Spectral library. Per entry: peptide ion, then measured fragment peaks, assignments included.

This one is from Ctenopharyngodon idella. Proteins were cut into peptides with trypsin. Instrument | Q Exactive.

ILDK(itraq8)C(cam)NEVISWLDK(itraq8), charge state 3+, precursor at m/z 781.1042
mz 101.071; h 7
mz 102.055; h 14; ann immonium E
mz 104.053; h 7
mz 110.071; h 27
mz 130.065; h 13
mz 132.080; h 15
mz 133.043; h 16; ann immonium C(cam)
mz 136.075; h 25
mz 139.086; h 7
mz 140.143; h 4
mz 141.093; h 8
mz 143.100; h 46
mz 145.099; h 14
mz 145.109; h 35
mz 147.108; h 20
mz 149.116; h 13
mz 157.097; h 4
mz 159.091; h 51; ann immonium W
mz 161.110; h 14
mz 162.093; h 6
mz 163.110; h 5
mz 165.116; h 4
mz 166.101; h 16
mz 167.080; h 5
mz 173.128; h 5
mz 175.119; h 13
mz 183.112; h 7
mz 183.150; h 4
mz 185.163; h 6
mz 187.086; h 4
mz 188.109; h 6
mz 197.128; h 4
mz 199.180; h 32; ann a2
mz 200.139; h 4
mz 201.122; h 13
mz 201.183; h 82
mz 203.183; h 17
mz 205.190; h 16
mz 213.160; h 6
mz 215.120; h 5
mz 219.192; h 75
mz 221.193; h 19
mz 223.200; h 6
mz 227.153; h 4
mz 227.175; h 17; ann b2
mz 228.134; h 5
mz 229.117; h 6
mz 244.092; h 15
mz 246.123; h 18
mz 257.091; h 5
mz 259.093; h 5
mz 261.099; h 20
mz 272.173; h 7
mz 274.116; h 16
mz 275.079; h 7
mz 296.196; h 4
mz 305.209; h 41; ann tag ion
mz 328.009; h 5
mz 343.161; h 6
mz 369.188; h 5
mz 388.283; h 6
mz 404.122; h 17; ann int. C(cam)NE
mz 433.269; h 20
mz 443.233; h 5
mz 451.314; h 100; ann y1
mz 468.253; h 6; ann y5-NH3^2
mz 476.227; h 6
mz 524.784; h 6; ann b6^2
mz 531.299; h 14
mz 532.769; h 17
mz 548.326; h 5; ann y2-H2O
mz 556.312; h 4
mz 566.341; h 77; ann y2
mz 566.795; h 5
mz 576.318; h 5
mz 582.359; h 6
mz 589.308; h 20; ann b7^2
mz 617.333; h 4
mz 679.421; h 53; ann y3
mz 821.436; h 6; ann int. LDK(itraq8)C(cam)
mz 865.498; h 20; ann y4
mz 934.528; h 6; ann b5
mz 935.492; h 6; ann y5-NH3
mz 951.438; h 18
mz 952.543; h 38; ann y5
mz 953.535; h 17
mz 1065.603; h 17; ann y6
mz 1163.585; h 5
mz 1178.610; h 5
mz 1276.670; h 13; ann b8
Certainty: almost certain, 99%

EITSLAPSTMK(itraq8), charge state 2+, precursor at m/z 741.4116
mz 102.055; h 4; ann a1
mz 104.052; h 5; ann immonium M
mz 143.101; h 7
mz 147.106; h 6
mz 153.065; h 6
mz 161.110; h 5
mz 171.076; h 15; ann int. TS-H2O
mz 189.086; h 6; ann int. TS
mz 197.128; h 23
mz 201.086; h 7
mz 201.123; h 6; ann int. SL
mz 201.182; h 16
mz 205.190; h 5
mz 215.139; h 59; ann a2
mz 219.192; h 7
mz 225.123; h 14; ann b2-H2O
mz 243.134; h 35; ann b2
mz 254.150; h 5
mz 266.149; h 7
mz 268.130; h 7
mz 284.160; h 34; ann int. ITS-H2O
mz 302.170; h 20; ann int. ITS
mz 305.211; h 7; ann tag ion
mz 308.159; h 5
mz 312.154; h 6
mz 314.169; h 5
mz 326.170; h 15; ann b3-H2O
mz 328.458; h 5
mz 344.182; h 6; ann b3
mz 355.199; h 5
mz 377.182; h 30
mz 383.194; h 4
mz 395.193; h 36
mz 413.204; h 36; ann b4-H2O
mz 431.212; h 7; ann b4
mz 434.246; h 5; ann y5^2
mz 451.315; h 42; ann y1
mz 502.251; h 5
mz 526.287; h 16; ann b5-H2O
mz 582.354; h 21; ann y2
mz 649.303; h 7
mz 683.402; h 14; ann y3
mz 770.435; h 16; ann y4
mz 866.479; h 6
mz 867.485; h 100; ann y5
mz 938.520; h 23; ann y6
mz 1057.912; h 5
Certainty: almost certain, 99%